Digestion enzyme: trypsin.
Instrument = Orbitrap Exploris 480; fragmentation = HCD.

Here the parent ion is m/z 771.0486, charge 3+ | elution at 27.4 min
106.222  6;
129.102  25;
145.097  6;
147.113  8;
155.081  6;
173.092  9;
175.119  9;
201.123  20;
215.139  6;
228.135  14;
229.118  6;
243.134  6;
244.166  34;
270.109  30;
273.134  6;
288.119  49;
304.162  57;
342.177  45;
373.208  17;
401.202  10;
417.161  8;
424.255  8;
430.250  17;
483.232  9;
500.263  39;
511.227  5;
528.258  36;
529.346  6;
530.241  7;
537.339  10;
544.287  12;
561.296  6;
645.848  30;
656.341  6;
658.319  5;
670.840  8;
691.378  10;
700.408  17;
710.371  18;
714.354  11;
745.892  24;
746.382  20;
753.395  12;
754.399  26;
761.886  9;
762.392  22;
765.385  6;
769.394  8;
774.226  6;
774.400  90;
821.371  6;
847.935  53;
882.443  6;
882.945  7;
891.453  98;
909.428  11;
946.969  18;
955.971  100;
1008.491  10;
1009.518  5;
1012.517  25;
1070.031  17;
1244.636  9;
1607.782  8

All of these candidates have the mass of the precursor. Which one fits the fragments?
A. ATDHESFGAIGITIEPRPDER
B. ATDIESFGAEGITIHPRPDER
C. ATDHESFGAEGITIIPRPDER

It's B: ATDIESFGAEGITIHPRPDER.

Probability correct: 0.99
Explained peaks: 175.12 -> y1, 304.16 -> y2, 769.39 -> y6, 645.85 -> y11²⁺, 710.37 -> y12²⁺, 745.89 -> y13²⁺, 774.40 -> y14²⁺, 847.94 -> y15²⁺, 891.45 -> y16²⁺, 955.97 -> y17²⁺, 1012.52 -> y18²⁺, 1070.03 -> y19²⁺, 173.09 -> b2, 288.12 -> b3, 401.20 -> b4, 530.24 -> b5, 821.37 -> b8, 946.97 -> b18²⁺, 882.44 -> y16-H2O²⁺, 882.95 -> y16-NH3²⁺, 155.08 -> b2-H2O, 270.11 -> b3-H2O, 145.10 -> a2, 373.21 -> a4, 765.39 -> precursor-NH3³⁺, 201.12 -> internal DI-CO, 215.14 -> internal IT, 229.12 -> internal DI, 243.13 -> internal IE